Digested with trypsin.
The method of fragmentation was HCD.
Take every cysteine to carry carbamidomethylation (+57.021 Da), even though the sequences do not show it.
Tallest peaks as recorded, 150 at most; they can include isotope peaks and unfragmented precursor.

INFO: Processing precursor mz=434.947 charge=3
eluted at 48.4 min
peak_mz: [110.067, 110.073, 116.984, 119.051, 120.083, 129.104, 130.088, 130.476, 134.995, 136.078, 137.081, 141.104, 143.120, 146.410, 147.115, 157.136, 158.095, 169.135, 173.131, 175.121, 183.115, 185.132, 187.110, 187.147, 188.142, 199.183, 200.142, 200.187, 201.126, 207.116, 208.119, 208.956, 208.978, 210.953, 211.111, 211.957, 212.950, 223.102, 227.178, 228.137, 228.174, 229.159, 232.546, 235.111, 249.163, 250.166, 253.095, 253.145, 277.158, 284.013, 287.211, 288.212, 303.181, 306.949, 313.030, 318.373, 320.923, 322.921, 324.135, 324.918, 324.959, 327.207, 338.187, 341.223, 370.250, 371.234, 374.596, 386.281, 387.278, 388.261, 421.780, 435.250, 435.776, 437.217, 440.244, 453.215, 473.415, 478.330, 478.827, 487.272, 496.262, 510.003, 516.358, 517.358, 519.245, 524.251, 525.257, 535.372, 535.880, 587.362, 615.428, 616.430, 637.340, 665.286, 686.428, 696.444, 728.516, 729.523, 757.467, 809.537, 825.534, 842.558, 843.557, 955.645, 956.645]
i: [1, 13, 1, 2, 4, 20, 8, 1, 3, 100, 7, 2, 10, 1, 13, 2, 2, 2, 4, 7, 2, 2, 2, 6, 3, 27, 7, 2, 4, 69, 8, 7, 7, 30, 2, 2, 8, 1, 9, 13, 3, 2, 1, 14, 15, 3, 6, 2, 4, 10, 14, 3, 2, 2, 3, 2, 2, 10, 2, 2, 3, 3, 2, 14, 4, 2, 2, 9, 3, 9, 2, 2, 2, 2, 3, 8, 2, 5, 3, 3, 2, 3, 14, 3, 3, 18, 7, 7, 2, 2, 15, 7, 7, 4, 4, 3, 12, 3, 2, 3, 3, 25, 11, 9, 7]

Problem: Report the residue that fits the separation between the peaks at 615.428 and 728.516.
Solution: Subtraction gives 113.088, which matches the residue mass of leucine or isoleucine (L/I) (113.084).

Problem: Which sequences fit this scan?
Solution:
1) AYILNLVKQIK | 0.99

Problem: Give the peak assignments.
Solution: 129.10 = y1-H2O+, 130.09 = y1-NH3+, 136.08 = immonium Y, 137.08 = immonium Y isotope, 147.12 = y1+, 199.18 = int. IL-CO, 200.14 = int. LN-CO, 200.19 = int. IL-CO isotope, 207.12 = a2+, 208.12 = a2+ isotope, 227.18 = int. IL, 228.14 = int. LN, 228.17 = int. VK, 235.11 = b2+, 249.16 = int. YI-CO, 250.17 = int. YI-CO isotope, 277.16 = int. YI, 327.21 = int. NLV, 341.22 = int. ILN, 370.25 = y3-H2O+, 371.23 = y3-NH3+, 388.26 = y3+, 421.78 = y7++, 478.33 = y8++, 478.83 = y8++ isotope, 516.36 = y4+, 517.36 = y4+ isotope, 615.43 = y5+, 616.43 = y5+ isotope, 728.52 = y6+, 729.52 = y6+ isotope, 825.53 = y7-NH3+, 842.56 = y7+, 843.56 = y7+ isotope, 955.65 = y8+, 956.65 = y8+ isotope

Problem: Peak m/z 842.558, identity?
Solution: That peak, m/z 842.558, is y7+: the last 7 residues (NLVKQIK), charge 1+.